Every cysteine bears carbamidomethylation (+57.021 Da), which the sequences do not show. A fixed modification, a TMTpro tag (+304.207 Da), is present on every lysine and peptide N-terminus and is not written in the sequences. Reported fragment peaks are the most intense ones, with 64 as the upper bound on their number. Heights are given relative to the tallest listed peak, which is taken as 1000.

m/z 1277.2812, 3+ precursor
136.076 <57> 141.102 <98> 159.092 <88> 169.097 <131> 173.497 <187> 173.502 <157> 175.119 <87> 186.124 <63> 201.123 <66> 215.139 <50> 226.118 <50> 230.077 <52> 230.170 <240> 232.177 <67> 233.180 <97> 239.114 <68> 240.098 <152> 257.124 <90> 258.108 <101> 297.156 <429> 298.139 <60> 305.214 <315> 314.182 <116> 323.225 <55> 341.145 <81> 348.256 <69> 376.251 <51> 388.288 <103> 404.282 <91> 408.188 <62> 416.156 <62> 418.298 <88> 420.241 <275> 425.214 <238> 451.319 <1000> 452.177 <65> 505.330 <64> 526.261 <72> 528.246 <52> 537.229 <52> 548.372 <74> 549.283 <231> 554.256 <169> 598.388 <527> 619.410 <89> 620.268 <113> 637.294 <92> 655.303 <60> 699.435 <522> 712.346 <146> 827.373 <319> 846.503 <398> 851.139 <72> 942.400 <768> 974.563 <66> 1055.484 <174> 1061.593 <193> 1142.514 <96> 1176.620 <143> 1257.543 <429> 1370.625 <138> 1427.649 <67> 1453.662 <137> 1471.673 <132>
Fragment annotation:
451.319	y(1)
598.388	y(2)
699.435	y(3)
846.503	y(4)
974.563	y(5)
1061.593	y(6)
1176.620	y(7)
420.241	b(1)
549.283	b(2)
712.346	b(3)
827.373	b(4)
942.400	b(5)
1055.484	b(6)
1142.514	b(7)
1257.543	b(8)
1370.625	b(9)
1471.673	b(10)
1453.662	b(10)-H2O
141.102	internal PA-CO
169.097	internal PA
201.123	internal LS
215.139	internal LT
230.077	internal ND
240.098	internal QE-H2O
257.124	internal QQ
258.108	internal QE
297.156	internal PAQ
416.156	internal NDW
425.214	internal PAQQ
554.256	internal PAQQE
655.303	internal PAQQET
136.076	Imm-Y
159.092	Imm-W
305.214	tag ion
Assignment: DEYDDLSDLTPAQQETLNDWDSQFTFK
How sure: 0.99
Modified residues: only the fixed ones | Formula: C157[13C]14H251N35[15N]4O60 | Error: +2.0 ppm | Bonds covered: 17 of 26 | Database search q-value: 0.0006 | From protein: Membrane-associated progesterone receptor component 1 (Pgrmc1, P70580) | Protein's organism: Rattus norvegicus | Order taken from the database: P11-W20

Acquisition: Material from Rattus norvegicus was analysed. Sample conditions: material: whole brain. Digestion: trypsin. Instrument and fragmentation method: Orbitrap Fusion, HCD.